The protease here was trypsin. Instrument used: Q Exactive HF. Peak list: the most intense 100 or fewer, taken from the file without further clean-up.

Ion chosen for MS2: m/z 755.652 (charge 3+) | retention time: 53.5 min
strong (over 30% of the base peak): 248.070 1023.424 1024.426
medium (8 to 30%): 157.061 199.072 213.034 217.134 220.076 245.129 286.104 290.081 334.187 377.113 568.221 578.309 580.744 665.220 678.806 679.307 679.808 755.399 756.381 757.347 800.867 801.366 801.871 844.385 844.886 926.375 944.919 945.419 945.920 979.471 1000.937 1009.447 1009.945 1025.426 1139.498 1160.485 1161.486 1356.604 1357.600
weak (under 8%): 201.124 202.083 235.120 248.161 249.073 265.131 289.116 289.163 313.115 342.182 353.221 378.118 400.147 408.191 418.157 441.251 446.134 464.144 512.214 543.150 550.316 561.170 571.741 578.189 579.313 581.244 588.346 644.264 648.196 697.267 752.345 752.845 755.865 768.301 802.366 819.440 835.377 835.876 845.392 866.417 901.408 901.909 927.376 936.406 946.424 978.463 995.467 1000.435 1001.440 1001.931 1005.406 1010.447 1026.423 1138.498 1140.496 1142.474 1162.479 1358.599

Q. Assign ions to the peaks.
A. 202.083 SN internal; 217.134 PF-CO internal; 220.076 a2; 235.120 HP internal; 245.129 PF internal; 248.070 b2; 248.161 y2; 249.073 b2 isotope; 289.116 SNS internal; 290.081 C(cam)E internal; 334.187 PVH internal; 342.182 PFP internal; 377.113 b3; 378.118 b3 isotope; 408.191 y3; 418.157 ESNS internal; 441.251 PFPV internal; 446.134 b4-H2O; 464.144 b4; 512.214 y9++; 568.221 y4; 571.741 y10-H2O++; 578.189 b5; 578.309 PFPVH internal; 579.313 PFPVH internal isotope; 580.744 y10++; 581.244 y10++ isotope; 648.196 b6-NH3; 665.220 b6; 678.806 y12++; 679.307 y12++ isotope; 679.808 y12++ 2nd isotope; 697.267 y5; 752.345 y13++; 752.845 y13++ isotope; 768.301 y6; 800.867 y14++; 801.366 y14++ isotope; 801.871 y14++ 2nd isotope; 802.366 y14++ 3rd isotope; 835.377 y15-H2O++; 835.876 y15-H2O++ isotope; 844.385 y15++; 844.886 y15++ isotope; 845.392 y15++ 2nd isotope; 901.408 y16++; 901.909 y16++ isotope; 926.375 y8; 927.376 y8 isotope; 936.406 y17-NH3++; 944.919 y17++; 945.419 y17++ isotope; 945.920 y17++ 2nd isotope; 946.424 y17++ 3rd isotope; 1000.435 y18-H2O++; 1000.937 y18-H2O++ isotope; 1001.440 y18-H2O++ 2nd isotope; 1005.406 y9-H2O; 1009.447 y18++; 1009.945 y18++ isotope; 1010.447 y18++ 2nd isotope; 1023.424 y9; 1024.426 y9 isotope; 1025.426 y9 2nd isotope; 1026.423 y9 3rd isotope; 1142.474 y10-H2O; 1160.485 y10; 1161.486 y10 isotope; 1356.604 y12; 1357.600 y12 isotope; 1358.599 y12 2nd isotope

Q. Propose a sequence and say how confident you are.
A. {"SC(cam)ESNSPFPVHPGTAEC(cam)C(cam)TK": 0.99}

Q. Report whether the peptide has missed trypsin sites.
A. No.

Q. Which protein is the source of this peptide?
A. Vitamin D-binding protein (GC, P02774), residues 95 to 114.

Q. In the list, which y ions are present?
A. y2, y3, y4, y5, y6, y8, y9, y10, y12, y13, y14, y15, y16, y17 and y18.

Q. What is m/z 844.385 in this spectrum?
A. The ion y15++ accounts for m/z 844.385: the last 15 residues (SPFPVHPGTAECCTK), charge 2+.